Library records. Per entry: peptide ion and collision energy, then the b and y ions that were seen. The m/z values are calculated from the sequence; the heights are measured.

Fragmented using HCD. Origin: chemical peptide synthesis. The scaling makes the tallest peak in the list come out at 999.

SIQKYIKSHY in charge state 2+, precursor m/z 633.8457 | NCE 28
> 182.081:120 (y1)
> 201.123:400 (b2)
> 319.140:400 (y2)
> 329.182:360 (b3)
> 406.172:320 (y3)
> 457.277:80 (b4)
> 469.758:120 (y7(2+))
> 533.788:519 (y8(2+))
> 534.267:480 (y4)
> 543.309:839 (b9(2+))
> 590.330:80 (y9(2+))
> 620.340:280 (b5)
> 647.351:440 (y5)
> 733.424:280 (b6)
> 810.414:999 (y6)
> 861.519:80 (b7)
> 938.509:719 (y7)
> 948.551:120 (b8)
> 1066.568:320 (y8)

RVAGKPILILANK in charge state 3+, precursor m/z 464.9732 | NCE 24
> 147.113:290 (y1)
> 256.177:30 (b2)
> 256.669:70 (b5(2+))
> 261.156:140 (y2)
> 305.195:310 (b6(2+))
> 327.214:60 (b3)
> 332.193:200 (y3)
> 361.737:769 (b7(2+))
> 384.235:190 (b4)
> 418.279:529 (b8(2+))
> 441.295:899 (y8(2+))
> 445.277:320 (y4)
> 474.821:370 (b9(2+))
> 512.330:999 (b5)
> 531.363:230 (b10(2+))
> 558.361:609 (y5)
> 566.882:150 (b11(2+))
> 623.903:110 (b12(2+))
> 671.445:849 (y6)
> 784.529:150 (y7)
> 835.551:40 (b8)
> 881.582:140 (y8)

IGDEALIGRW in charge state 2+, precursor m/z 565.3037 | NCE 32
> 171.113:170 (b2)
> 286.140:230 (b3)
> 415.182:80 (b4)
> 418.220:509 (y3)
> 486.219:150 (b5)
> 531.304:719 (y4)
> 599.304:80 (b6)
> 644.388:769 (y5)
> 715.425:619 (y6)
> 844.468:340 (y7)
> 959.495:340 (y8)
> 1016.516:999 (y9)

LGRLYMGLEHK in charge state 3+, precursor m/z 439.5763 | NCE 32
> 147.113:300 (y1)
> 171.113:40 (b2)
> 263.653:30 (y4(2+))
> 284.172:629 (y2)
> 292.164:80 (y5(2+))
> 327.214:250 (b3)
> 357.684:60 (y6(2+))
> 396.215:30 (b7(2+))
> 413.214:150 (y3)
> 440.298:170 (b4)
> 526.298:140 (y4)
> 583.320:959 (y5)
> 602.319:669 (y10(2+))
> 603.361:999 (b5)
> 714.360:270 (y6)
> 734.402:90 (b6)
> 791.423:260 (b7)
> 1033.550:70 (b9)

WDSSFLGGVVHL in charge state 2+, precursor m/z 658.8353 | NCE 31
> 269.161:799 (y2)
> 302.114:500 (b2)
> 368.229:270 (y3)
> 389.146:160 (b3)
> 421.250:10 (y8(2+))
> 467.298:50 (y4)
> 476.178:20 (b4)
> 524.319:160 (y5)
> 581.341:999 (y6)
> 623.246:30 (b5)
> 694.425:589 (y7)
> 736.330:30 (b6)
> 841.493:290 (y8)
> 928.525:250 (y9)
> 1015.557:579 (y10)
> 1130.584:330 (y11)
> 1185.569:30 (b11)

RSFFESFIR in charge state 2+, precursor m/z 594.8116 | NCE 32
> 175.119:999 (y1)
> 244.140:40 (b2)
> 288.203:40 (y2)
> 377.680:20 (b6(2+))
> 391.209:50 (b3)
> 435.271:40 (y3)
> 522.303:480 (y4)
> 538.277:60 (b4)
> 651.346:60 (y5)
> 667.320:370 (b5)
> 754.352:240 (b6)
> 798.414:110 (y6)
> 901.420:569 (b7)
> 945.483:210 (y7)
> 1014.504:370 (b8)
> 1032.515:490 (y8)

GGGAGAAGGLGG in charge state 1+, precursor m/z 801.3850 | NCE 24
> 243.109:20 (b4)
> 246.145:10 (y3)
> 300.130:20 (b5)
> 303.166:10 (y4)
> 360.188:60 (y5)
> 371.167:160 (b6)
> 431.225:400 (y6)
> 442.204:470 (b7)
> 499.226:210 (b8)
> 502.262:90 (y7)
> 556.247:240 (b9)
> 559.283:180 (y8)
> 630.321:50 (y9)
> 669.331:999 (b10)
> 687.342:110 (y10)
> 726.353:260 (b11)

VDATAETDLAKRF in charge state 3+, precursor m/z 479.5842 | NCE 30
> 166.086:120 (y1)
> 215.103:849 (b2)
> 286.140:90 (b3)
> 317.705:50 (y5(2+))
> 322.187:150 (y2)
> 375.219:30 (y6(2+))
> 387.187:30 (b4)
> 425.743:230 (y7(2+))
> 450.282:160 (y3)
> 490.264:290 (y8(2+))
> 521.319:330 (y4)
> 525.783:829 (y9(2+))
> 576.306:829 (y10(2+))
> 611.825:999 (y11(2+))
> 634.404:310 (y5)
> 669.338:919 (y12(2+))
> 749.430:280 (y6)
> 850.478:539 (y7)
> 979.521:350 (y8)
> 1050.558:280 (y9)
> 1151.605:70 (y10)

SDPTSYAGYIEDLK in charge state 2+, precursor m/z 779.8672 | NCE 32
> 147.113:150 (y1)
> 203.066:130 (b2)
> 260.197:400 (y2)
> 300.119:80 (b3)
> 375.224:220 (y3)
> 401.167:70 (b4)
> 488.199:70 (b5)
> 504.266:350 (y4)
> 617.350:260 (y5)
> 651.262:60 (b6)
> 678.838:629 (y12(2+))
> 722.299:90 (b7)
> 780.414:180 (y6)
> 837.435:889 (y7)
> 908.472:999 (y8)
> 942.384:20 (b9)
> 1071.536:599 (y9)
> 1158.568:979 (y10)
> 1259.615:460 (y11)
> 1356.668:140 (y12)

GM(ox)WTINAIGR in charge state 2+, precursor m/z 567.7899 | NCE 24
> 175.119:50 (y1)
> 205.064:559 (b2)
> 232.140:240 (y2)
> 345.224:90 (y3)
> 391.143:150 (b3)
> 416.262:90 (y4)
> 465.761:260 (y8(2+))
> 492.191:80 (b4)
> 530.305:420 (y5)
> 539.279:60 (y9(2+))
> 643.389:360 (y6)
> 744.436:649 (y7)
> 903.439:40 (b8)
> 930.516:999 (y8)